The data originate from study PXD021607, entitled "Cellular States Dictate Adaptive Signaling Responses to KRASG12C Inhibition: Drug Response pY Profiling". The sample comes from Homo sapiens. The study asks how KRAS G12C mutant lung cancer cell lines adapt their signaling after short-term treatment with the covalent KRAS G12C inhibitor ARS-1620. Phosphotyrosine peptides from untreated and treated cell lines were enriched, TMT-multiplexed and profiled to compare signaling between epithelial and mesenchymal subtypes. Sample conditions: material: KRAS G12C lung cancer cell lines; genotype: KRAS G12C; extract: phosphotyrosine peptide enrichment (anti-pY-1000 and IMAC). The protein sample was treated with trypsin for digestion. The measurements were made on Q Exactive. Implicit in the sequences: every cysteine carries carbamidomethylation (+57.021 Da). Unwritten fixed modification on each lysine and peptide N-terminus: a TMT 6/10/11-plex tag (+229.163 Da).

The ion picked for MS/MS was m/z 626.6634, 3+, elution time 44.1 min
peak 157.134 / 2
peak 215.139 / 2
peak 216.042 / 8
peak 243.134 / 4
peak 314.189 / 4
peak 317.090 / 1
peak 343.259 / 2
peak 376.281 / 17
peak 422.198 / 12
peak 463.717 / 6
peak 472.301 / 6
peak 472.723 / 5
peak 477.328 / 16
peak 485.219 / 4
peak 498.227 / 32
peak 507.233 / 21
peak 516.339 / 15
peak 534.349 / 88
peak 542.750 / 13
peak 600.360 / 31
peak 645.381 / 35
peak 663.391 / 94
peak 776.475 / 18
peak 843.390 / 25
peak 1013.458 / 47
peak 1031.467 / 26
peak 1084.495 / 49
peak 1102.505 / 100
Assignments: 215.139: int IE-CO, 216.042: imm(Y(ph)), 243.134: int IE, 343.259: b1, 376.281: y1, 472.301: b2, 477.328: y2, 516.339: y3-H2O, 534.349: y3, 600.360: b3, 645.381: y4-H2O, 663.391: y4, 776.475: y5, 843.390: b4, 1013.458: b6-H2O, 1031.467: b6, 1084.495: b7-H2O, 1102.505: b7
Possible sequences:
- LEQY[+79.9663]TSAIEGTK, 99%
Modified residues: phosphorylation on Y4
Formula: C74[13C]8H135N16[15N]2O29P
Mass error: +5.0 ppm
Bonds covered: 10 of 11
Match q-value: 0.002
Protein match: Caldesmon (CALD1, Q05682)
Protein positions: 679-690
Protein's organism: Homo sapiens
Neutral mass: 1876.968 Da